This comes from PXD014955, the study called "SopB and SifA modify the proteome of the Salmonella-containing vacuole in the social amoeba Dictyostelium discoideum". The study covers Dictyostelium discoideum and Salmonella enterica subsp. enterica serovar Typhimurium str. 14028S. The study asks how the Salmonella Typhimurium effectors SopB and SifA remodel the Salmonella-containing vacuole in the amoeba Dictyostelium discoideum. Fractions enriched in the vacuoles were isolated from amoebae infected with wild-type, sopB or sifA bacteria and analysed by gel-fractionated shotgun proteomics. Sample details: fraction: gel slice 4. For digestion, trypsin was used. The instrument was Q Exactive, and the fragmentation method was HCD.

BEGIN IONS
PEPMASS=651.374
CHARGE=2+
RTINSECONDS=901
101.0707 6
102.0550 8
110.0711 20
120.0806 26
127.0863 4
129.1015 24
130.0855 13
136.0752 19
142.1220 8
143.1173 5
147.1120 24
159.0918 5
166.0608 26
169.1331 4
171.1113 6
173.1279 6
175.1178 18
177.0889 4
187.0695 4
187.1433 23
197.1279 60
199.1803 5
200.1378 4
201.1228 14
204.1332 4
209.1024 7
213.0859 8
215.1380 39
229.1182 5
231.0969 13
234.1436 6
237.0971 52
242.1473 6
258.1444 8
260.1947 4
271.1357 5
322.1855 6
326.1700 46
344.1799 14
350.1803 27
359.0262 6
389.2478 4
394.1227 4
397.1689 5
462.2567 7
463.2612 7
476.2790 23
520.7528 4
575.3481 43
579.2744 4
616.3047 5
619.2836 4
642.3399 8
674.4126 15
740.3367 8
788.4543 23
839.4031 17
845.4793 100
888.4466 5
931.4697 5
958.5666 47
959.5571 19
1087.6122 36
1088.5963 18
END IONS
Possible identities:
1. LTEIGNVVSTLR (secure, 99%)
Modifications: none; Elemental formula: C56H100N16O19; Explained intensity: 53%; Bonds covered: 9 of 11; Protein match: Uncharacterized protein (DDB_G0289199, Q54HV6); Position in protein: 401-412; Organism: Dictyostelium discoideum; Precursor neutral mass: 1300.733 Da
Assignments: y1 = 175.1178; y3 = 389.2478; y4 = 476.2790; y5 = 575.3481; y6 = 674.4126; y7 = 788.4543; y8 = 845.4793; y9 = 958.5666; y10 = 1087.6122; b2 = 215.1380; b3 = 344.1799; b2-H2O = 197.1279; b3-H2O = 326.1700; a2 = 187.1433; int(IG-CO) = 143.1173; int(IG) = 171.1113; int(TE-H2O) = 213.0859; int(TE) = 231.0969; immonium E = 102.0550